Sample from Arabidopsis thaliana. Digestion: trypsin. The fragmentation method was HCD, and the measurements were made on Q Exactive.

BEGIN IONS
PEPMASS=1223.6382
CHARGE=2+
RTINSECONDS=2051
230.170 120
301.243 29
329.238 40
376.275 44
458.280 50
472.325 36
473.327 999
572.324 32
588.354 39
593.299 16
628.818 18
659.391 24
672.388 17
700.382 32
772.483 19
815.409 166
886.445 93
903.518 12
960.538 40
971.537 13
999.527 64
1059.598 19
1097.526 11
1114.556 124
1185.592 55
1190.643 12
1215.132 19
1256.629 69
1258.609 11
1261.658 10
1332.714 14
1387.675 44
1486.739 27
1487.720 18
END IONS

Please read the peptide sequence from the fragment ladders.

With a charge of 2+, the precursor at m/z 1223.6382 amounts to 2445.262 Da as a neutral molecule.

The y ladder begins at 19.018 (water plus a proton) and is read from the C-terminus:
y1 376.275: +357.257 = K(+229.16)
y2 473.327: +97.052 = P
y3 588.354: +115.027 = D
y4 659.391: +71.037 = A
y6 903.518: +244.127 = a gap that could be F + P, or L/I + M
y7 960.538: +57.020 = G
y8 1059.598: +99.060 = V
y9 1190.643: +131.045 = M
y11 1332.714: +142.071 = a gap consistent with A + A
Spacing between the final y ion and MH+: 1113.56 = unidentified residues

b ladder, starting at 1.007 for a proton, read from the N-terminus:
b1 329.238: +328.231 = V with the terminal +229.16
b2 458.280: +129.042 = E
b3 572.324: +114.044 = N
b4 700.382: +128.058 = Q
b5 815.409: +115.027 = D
b6 886.445: +71.036 = A
b7 999.527: +113.082 = L/I
b8 1114.556: +115.029 = D
b9 1185.592: +71.036 = A
b10 1256.629: +71.037 = A
b11 1387.675: +131.046 = M
b12 1486.739: +99.064 = V

What the steps support is (tmt)-VENQDALDAAMVG{244.127}ADPK(tmt); they leave the rest open. L = Leu or Ile.

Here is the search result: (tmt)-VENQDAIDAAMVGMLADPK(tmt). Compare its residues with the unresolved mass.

- ML: calculated 244.125, observed 244.127
Calculated mass 2445.265 Da; observed 2445.262 Da.

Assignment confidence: very strong
Identified fragments:
230.170,whole tag
301.243,a1
329.238,b1
376.275,y1
458.280,b2
473.327,y2
572.324,b3
588.354,y3
659.391,y4
672.388,a4
700.382,b4
815.409,b5
886.445,b6
903.518,y6
960.538,y7
971.537,a7
999.527,b7
1059.598,y8
1097.526,b8-NH3
1114.556,b8
1185.592,b9
1190.643,y9
1215.132,prec-NH3 2+
1256.629,b10
1332.714,y11
1387.675,b11
1486.739,b12